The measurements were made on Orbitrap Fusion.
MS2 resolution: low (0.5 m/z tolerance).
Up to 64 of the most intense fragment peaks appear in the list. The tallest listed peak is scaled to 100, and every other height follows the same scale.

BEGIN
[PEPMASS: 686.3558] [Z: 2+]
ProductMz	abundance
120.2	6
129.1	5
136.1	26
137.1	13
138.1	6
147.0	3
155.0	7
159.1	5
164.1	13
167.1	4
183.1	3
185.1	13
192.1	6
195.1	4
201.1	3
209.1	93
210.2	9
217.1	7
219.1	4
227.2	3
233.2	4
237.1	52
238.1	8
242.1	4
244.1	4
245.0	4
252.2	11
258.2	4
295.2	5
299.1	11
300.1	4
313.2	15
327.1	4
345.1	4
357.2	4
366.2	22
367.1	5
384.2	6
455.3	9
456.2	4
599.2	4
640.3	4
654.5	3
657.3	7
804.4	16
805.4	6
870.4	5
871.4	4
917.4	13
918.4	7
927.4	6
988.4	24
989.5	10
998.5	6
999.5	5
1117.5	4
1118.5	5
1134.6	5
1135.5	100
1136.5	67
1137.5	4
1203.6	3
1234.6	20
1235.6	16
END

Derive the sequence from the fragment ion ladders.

For the precursor at m/z 686.3558 in charge state 2+, the neutral mass is 1370.697 Da.

y ladder, starting at 19.018 for water plus a proton, read from the C-terminus:
y ion 185.1: +166.1 = an open gap
y ion 313.2: +128.1 = K/Q
y ion 657.3: +344.1 = an open gap
y ion 804.4: +147.1 = F
y ion 917.4: +113.0 = L/I
y ion 988.4: +71.0 = A
y ion 1135.5: +147.1 = F
y ion 1234.6: +99.1 = V
From the final y ion to the full peptide (MH+): 137.1 = H

The b-ion series, read from the N-terminus, with a start of 1.007 (one proton):
b2 237.1: +236.1 = possibly H + V (order not shown)
b3 384.2: +147.1 = F
b4 455.3: +71.1 = A

From these steps alone: HVFALF(344.1 Da)(K/Q)(166.1 Da). L stands for leucine or isoleucine, which have the same mass.

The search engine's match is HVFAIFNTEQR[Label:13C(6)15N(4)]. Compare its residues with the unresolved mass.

344.1: NTE, 344.133 by calculation
166.1: R[Label:13C(6)15N(4)], 166.109 by calculation
The peptide's calculated mass is 1370.697 Da.

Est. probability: 99%
What each peak is:
- 185.1: y1
- 313.2: y2
- 657.3: y5
- 804.4: y6
- 917.4: y7
- 988.4: y8
- 1135.5: y9
- 1234.6: y10
- 237.1: b2
- 384.2: b3
- 455.3: b4
- 167.1: y1-H2O
- 295.2: y2-H2O
- 640.3: y5-NH3
- 1117.5: y9-H2O
- 1118.5: y9-NH3
- 219.1: b2-H2O
- 366.2: b3-H2O
- 209.1: a2
- 120.2: immonium F
- 367.1: b3-H2O 13C
- 805.4: y6 13C
- 918.4: y7 13C
- 989.5: y8 13C
- 1136.5: y9 13C
- 1235.6: y10 13C